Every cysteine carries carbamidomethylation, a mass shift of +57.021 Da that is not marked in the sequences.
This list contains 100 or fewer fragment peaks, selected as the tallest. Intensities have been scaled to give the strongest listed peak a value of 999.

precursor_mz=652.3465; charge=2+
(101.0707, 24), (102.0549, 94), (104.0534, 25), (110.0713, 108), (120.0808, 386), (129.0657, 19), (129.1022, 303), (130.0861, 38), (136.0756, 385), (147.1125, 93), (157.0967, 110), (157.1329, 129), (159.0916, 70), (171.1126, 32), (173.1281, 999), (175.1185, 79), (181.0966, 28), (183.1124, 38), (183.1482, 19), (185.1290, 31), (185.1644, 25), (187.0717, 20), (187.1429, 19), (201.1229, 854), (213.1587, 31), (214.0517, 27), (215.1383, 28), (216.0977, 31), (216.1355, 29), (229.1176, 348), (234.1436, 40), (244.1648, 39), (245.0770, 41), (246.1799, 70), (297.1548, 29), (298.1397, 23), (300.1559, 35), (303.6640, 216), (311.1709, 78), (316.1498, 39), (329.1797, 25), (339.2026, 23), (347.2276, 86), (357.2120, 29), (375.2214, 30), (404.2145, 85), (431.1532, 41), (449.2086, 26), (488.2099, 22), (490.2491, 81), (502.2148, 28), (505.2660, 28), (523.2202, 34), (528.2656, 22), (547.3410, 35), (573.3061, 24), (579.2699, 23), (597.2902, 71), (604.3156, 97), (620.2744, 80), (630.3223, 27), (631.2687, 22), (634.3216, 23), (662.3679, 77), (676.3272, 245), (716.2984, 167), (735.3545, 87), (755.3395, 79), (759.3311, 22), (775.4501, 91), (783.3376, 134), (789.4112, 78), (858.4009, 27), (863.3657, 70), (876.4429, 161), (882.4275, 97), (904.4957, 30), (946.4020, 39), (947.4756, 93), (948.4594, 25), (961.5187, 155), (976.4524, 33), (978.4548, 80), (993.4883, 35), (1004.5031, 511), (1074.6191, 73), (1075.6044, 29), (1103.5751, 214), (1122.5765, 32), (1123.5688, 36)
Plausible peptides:
- SLVGASIWDEVK | 99%
Modifications: none
Chemical formula: C59H94N14O19
Calculated monoisotopic mass: 1302.6820 Da
Species: Streptococcus mutans
Residues whose order the peaks leave open: S1-L2
Fragment annotation: [(101.0707, "int. GA-CO"), (102.0549, "Imm-E"), (129.0657, "int. GA"), (129.1022, "y1-H2O"), (130.0861, "y1-NH3"), (147.1125, "y1"), (157.0967, "int. VG"), (159.0916, "Imm-W"), (173.1281, "a2"), (183.1124, "b2-H2O"), (185.1644, "int. LV-CO"), (201.1229, "b2"), (213.1587, "int. LV"), (216.0977, "int. GAS"), (229.1176, "int. EV"), (245.0770, "int. DE"), (246.1799, "y2"), (329.1797, "int. GASI"), (339.2026, "b4-H2O"), (357.2120, "b4"), (375.2214, "y3"), (431.1532, "int. WDE"), (490.2491, "y4"), (676.3272, "y5"), (789.4112, "y6"), (876.4429, "y7"), (947.4756, "y8"), (1004.5031, "y9"), (1103.5751, "y10")]
Another precursor seems to contribute: RYENGYYQFMSGVWR [z=3] - y1 175.1185, y5 604.3156, b5 620.2744, y6 735.3545, b6 783.3376, y7 882.4275, b7 946.4020

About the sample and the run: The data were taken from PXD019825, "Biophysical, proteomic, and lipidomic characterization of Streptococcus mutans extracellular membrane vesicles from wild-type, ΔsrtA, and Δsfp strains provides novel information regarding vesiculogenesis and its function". Source species: Streptococcus mutans serotype C. Enzyme used for proteolysis: trypsin. Spectrometer: Q Exactive HF.